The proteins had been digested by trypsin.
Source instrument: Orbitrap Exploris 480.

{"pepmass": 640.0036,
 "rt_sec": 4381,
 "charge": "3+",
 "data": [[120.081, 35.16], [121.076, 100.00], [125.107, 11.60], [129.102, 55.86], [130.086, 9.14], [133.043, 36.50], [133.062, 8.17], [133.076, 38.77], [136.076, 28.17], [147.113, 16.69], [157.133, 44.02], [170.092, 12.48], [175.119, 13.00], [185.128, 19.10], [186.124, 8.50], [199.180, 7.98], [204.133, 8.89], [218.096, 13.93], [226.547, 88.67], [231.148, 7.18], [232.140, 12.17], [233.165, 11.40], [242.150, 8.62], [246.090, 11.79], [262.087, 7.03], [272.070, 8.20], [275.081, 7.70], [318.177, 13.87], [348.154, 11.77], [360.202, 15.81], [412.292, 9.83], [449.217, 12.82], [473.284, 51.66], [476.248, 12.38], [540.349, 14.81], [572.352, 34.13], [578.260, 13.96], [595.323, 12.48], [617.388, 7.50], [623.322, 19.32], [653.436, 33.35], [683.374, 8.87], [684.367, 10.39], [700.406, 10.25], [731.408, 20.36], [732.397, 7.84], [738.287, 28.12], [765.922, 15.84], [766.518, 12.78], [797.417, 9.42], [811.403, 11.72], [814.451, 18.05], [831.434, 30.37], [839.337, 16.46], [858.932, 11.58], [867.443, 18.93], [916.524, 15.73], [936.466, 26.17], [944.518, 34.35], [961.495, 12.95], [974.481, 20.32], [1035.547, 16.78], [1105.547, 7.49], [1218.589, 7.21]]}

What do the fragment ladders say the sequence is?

The precursor m/z of 640.0036 at charge 3+ translates to a neutral mass of 1916.989 Da.

y ladder, read from the C-terminal end, beginning with water plus a proton (19.018):
y1 175.119: +156.101 = R
y2 232.140: +57.021 = G
y3 360.202: +128.062 = Q
y4 473.284: +113.082 = L/I
y5 572.352: +99.068 = V
y6 700.406: +128.054 = Q
y7 814.451: +114.045 = N
y8 974.481: +160.030 = C(+57.02)
The last y ion falls 943.52 short of MH+, which corresponds to a stretch of undetermined residues

b series, read from the N-terminus, beginning at a proton (1.007):
b2 185.128: +184.121 = perhaps A + L/I (order unknown)
b? 684.367: +499.239 = a stretch of undetermined residues
b? 831.434: +147.067 = F
b? 944.518: +113.084 = L/I
b? 1218.589: +274.071 = perhaps C(+57.02) + N (order unknown)

That gives [184.121 Da][499.239 Da]FLC[Carbamidomethyl]NQVLQGR; these steps do not settle the rest. Any L could be I.

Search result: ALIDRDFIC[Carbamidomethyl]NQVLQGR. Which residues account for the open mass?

AL accounts for the 184.121 gap (calc. 184.121).
IDRD accounts for the 499.239 gap (calc. 499.239).
Total: 1916.989 Da calculated, 1916.989 Da from the precursor.

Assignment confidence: almost certain
Labelled peaks: y1 at 175.119 | y2 at 232.140 | y3 at 360.202 | y4 at 473.284 | y5 at 572.352 | y6 at 700.406 | y7 at 814.451 | y8 at 974.481 | y14++ at 867.443 | b2 at 185.128 | b6 at 684.367 | b7 at 831.434 | b8 at 944.518 | b10 at 1218.589 | y7-NH3 at 797.417 | y14-NH3++ at 858.932 | a2 at 157.133 | a8 at 916.524 | F immonium at 120.081 | C(cam) immonium at 133.043